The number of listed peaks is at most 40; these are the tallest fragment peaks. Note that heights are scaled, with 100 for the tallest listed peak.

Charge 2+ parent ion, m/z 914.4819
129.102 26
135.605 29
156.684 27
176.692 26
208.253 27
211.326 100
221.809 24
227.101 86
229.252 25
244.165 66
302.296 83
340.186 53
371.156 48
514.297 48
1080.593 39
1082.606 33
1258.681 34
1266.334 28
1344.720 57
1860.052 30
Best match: SGPEISIEM(+15.99)ILQAAQPK (good)
Modified residues: oxidation on M9; Mass error: +2.4 ppm; Intensity explained: 34%; Bonds covered: 4 of 16; Observed mass: 1826.949 Da
Ion assignments:
129.102 26 y1-H2O
135.605 29 ?
156.684 27 ?
176.692 26 ?
208.253 27 ?
211.326 100 ?
221.809 24 ?
227.101 86 ?
229.252 25 ?
244.165 66 y2
302.296 83 ?
340.186 53 int(PEI)
371.156 48 b4
514.297 48 y5
1080.593 39 ?
1082.606 33 ?
1258.681 34 ?
1266.334 28 ?
1344.720 57 y12
1860.052 30 ?

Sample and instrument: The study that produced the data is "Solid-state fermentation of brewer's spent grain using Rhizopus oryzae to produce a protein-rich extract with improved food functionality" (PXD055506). Species listed for the study: Hordeum vulgare and Rhizopus arrhizus. Sample conditions: treatment: solid-state fermentation with Rhizopus oryzae; material: brewer's spent grain. Proteins were subjected to digestion with trypsin. Instrument: Q Exactive HF, HCD.